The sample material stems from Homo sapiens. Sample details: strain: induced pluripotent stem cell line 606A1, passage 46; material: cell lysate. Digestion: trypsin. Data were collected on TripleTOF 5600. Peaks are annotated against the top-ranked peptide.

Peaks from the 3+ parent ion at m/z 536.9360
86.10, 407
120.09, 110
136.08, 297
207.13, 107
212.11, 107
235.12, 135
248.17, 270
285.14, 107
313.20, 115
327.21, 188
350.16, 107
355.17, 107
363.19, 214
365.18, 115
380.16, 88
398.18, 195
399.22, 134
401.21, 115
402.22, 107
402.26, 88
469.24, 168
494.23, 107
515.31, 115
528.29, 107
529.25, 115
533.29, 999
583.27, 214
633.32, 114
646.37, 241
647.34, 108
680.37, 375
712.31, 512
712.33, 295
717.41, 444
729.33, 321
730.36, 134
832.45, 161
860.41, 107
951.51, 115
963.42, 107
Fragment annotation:
mz,ion
363.19,y3
529.25,b5
533.29,y5
646.37,y6
712.31,b7-NH3
717.41,y7
729.33,b7
951.51,y9
963.42,b9
Possible sequences:
1) EQTGLEAYALGLDTK [0.99]
Chemical formula: C70H113N17O26; Backbone bonds with an ion: 7 of 14; Species: Homo sapiens; Order not shown by the fragments: E1-L5, G11-L12, D13-K15